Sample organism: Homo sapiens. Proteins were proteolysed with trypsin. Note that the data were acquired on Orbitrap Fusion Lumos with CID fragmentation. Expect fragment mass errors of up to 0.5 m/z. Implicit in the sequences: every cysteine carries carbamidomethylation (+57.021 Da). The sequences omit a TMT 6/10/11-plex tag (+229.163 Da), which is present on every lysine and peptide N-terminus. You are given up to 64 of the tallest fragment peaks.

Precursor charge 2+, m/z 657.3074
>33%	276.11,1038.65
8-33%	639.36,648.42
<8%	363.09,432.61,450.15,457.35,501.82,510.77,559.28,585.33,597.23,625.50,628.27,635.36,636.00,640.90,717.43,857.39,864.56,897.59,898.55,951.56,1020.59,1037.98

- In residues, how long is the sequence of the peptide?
  The peptide has 9 residues.

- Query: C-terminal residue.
  That is cysteine (C).

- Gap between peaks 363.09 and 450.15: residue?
  A difference of 87.06 is observed; it matches serine (S), residue mass 87.03.

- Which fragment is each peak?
  * 276.11 = y2 +PC
* 363.09 = y3 +S
* 450.15 = y4 +S
* 857.39 = y7 +PYM(ox)
* 457.35 = b2 +IN
* 717.43 = b4 +PY
* 864.56 = b5 +M(ox)
* 951.56 = b6 +S
* 1038.65 = b7 +S
* 1020.59 = b7-H2O
* 648.42 = parent-H2O 2+

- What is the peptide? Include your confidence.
  INPYM(ox)SSPC [0.99]

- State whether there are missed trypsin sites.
  None.